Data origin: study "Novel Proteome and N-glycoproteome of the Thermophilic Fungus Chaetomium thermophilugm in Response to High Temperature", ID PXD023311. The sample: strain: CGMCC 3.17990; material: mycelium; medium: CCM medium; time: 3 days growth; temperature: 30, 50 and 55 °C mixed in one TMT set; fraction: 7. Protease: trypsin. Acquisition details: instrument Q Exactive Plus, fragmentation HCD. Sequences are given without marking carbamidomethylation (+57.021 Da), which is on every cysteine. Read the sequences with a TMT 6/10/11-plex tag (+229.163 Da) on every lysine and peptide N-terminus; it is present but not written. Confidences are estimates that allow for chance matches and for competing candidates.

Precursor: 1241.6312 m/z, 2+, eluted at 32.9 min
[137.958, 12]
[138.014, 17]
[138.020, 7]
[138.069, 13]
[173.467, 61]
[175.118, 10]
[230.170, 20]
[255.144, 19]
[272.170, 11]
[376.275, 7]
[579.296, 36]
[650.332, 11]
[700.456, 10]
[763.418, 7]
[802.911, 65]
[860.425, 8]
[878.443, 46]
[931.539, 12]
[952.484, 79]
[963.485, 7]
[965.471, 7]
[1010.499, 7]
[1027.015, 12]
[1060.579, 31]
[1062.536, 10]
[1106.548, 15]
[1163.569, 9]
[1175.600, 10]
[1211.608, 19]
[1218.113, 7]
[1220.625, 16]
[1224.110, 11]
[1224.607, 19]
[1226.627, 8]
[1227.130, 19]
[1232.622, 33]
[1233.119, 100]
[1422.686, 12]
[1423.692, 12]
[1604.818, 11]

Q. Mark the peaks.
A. y1 at 175.118; y2 at 272.170; y8 at 931.539; y9 at 1060.579; y10 at 1175.600; y13 at 1604.818; y13++ at 802.911; y14++ at 860.425; y16++ at 952.484; b3 at 579.296; b4 at 650.332; b5 at 763.418; b6 at 878.443; b7 at 965.471; b10 at 1422.686; b15++ at 1027.015; b16++ at 1062.536; y2-NH3 at 255.144; prec-H2O++ at 1232.622; prec-NH3++ at 1233.119; tag ion at 230.170; b10 isotope at 1423.692

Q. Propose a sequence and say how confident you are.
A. SFDALDSWRDEFLIQASPR, 0.99

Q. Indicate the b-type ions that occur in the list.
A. b3, b4, b5, b6, b7, b10, b15 and b16.